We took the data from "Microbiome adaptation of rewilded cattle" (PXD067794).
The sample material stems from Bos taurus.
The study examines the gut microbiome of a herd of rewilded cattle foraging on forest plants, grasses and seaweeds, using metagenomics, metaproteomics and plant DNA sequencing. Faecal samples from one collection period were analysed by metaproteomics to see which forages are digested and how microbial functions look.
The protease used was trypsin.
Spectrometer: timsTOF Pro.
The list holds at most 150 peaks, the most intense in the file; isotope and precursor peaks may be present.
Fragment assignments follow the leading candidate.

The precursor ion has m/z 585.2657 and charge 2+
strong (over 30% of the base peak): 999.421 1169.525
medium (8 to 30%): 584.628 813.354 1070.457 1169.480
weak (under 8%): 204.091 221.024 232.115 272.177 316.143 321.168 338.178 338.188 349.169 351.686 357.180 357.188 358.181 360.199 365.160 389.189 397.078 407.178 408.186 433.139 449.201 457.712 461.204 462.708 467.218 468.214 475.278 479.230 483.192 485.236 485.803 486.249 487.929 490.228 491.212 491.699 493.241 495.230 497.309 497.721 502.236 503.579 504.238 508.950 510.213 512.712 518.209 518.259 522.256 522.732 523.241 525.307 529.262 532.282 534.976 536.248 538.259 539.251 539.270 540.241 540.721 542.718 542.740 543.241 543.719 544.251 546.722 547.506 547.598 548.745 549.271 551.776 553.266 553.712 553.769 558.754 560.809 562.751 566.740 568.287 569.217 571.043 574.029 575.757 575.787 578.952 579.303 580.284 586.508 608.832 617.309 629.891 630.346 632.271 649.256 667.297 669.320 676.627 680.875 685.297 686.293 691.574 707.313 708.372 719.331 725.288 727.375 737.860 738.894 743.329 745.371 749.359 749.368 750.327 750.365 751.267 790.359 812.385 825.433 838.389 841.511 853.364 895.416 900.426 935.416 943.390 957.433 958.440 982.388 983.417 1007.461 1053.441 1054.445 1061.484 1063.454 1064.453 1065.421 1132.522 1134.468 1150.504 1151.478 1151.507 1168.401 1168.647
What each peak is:
precursor: 1169.525
y8: 999.421
y9: 1070.457
y6: 813.354
precursor-64(2+): 553.266
y8-17: 982.388
y8-17(2+): 491.699
y4: 538.259
b5-17: 468.214
y5: 685.297
y9-17: 1053.441
y6-64: 749.359
y9-17 13C: 1054.445
y2: 338.178
b5: 485.236
y8-64: 935.416
y6-64 13C: 750.365
precursor-64(2+) 13C: 553.769
b6: 632.271
b4: 357.180
y6(2+): 407.178
y3: 467.218
y8-18(2+): 491.212
y5-18: 667.297
Top candidate: VAGEQM[Oxidation]AEYR
Match confidence: 99%
Chemical formula: C48H76N14O18S; Precursor mass error: -1.2 ppm; Bonds covered: 7 of 9; Protein's organism: Bos taurus; Measured neutral mass: 1168.517 Da; Residues whose order the peaks leave open: G3-E4, Y9-R10